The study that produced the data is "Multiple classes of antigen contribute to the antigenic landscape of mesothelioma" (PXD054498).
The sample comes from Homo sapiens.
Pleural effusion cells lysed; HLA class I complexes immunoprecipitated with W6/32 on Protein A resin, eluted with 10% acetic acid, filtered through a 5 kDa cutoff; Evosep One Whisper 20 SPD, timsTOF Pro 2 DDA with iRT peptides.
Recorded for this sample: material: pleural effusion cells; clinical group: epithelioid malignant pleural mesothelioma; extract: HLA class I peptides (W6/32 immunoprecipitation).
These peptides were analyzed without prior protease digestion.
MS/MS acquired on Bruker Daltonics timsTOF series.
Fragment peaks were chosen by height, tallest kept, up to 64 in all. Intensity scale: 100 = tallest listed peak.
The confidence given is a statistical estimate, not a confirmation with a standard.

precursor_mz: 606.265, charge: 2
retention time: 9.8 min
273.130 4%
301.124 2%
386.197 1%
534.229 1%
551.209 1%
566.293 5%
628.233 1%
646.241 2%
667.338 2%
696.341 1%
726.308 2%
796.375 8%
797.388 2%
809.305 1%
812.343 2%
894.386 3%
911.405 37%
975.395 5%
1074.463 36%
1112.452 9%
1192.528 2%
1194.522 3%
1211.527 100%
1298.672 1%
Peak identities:
- 566.293: y4
- 667.338: y5
- 796.375: y6
- 911.405: y7
- 1074.463: y8
- 301.124: b2
- 646.241: b5
- 809.305: b6
- 386.197: y3-NH3
- 894.386: y7-NH3
- 628.233: b5-H2O
- 273.130: a2
- 1211.527: p
- 797.388: y6 13C
Assignment: HYDETYREV (near certain)
Mods: none | Formula: C53H74N14O19 | Calculated mass: 1210.5255 Da | Intensity explained: 88% | Protein: Protein unc-93 homolog B1 (UNC93B1, Q9H1C4) | Location: 89-97 | Order not fixed by the main ion series: R7-V9